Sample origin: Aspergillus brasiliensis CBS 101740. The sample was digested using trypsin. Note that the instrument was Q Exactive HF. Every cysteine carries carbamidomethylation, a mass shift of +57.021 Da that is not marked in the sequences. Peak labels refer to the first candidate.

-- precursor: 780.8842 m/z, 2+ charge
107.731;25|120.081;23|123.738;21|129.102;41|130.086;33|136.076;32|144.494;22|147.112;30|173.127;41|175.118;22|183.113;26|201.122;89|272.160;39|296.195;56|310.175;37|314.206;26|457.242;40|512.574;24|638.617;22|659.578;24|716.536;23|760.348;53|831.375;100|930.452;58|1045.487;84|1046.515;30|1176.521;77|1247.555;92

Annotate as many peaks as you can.
y1 at 147.112; y2 at 310.175; y3 at 457.242; y6 at 760.348; y8 at 930.452; y9 at 1045.487; y10 at 1176.521; y11 at 1247.555; b2 at 201.122; b3 at 314.206; y1-H2O at 129.102; y1-NH3 at 130.086; b2-H2O at 183.113; b3-H2O at 296.195; a2 at 173.127; int(SIA) at 272.160; Imm-F at 120.081; Imm-Y at 136.076

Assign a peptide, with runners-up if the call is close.
#1 ISIAMDVASSEFYK - very high, 99%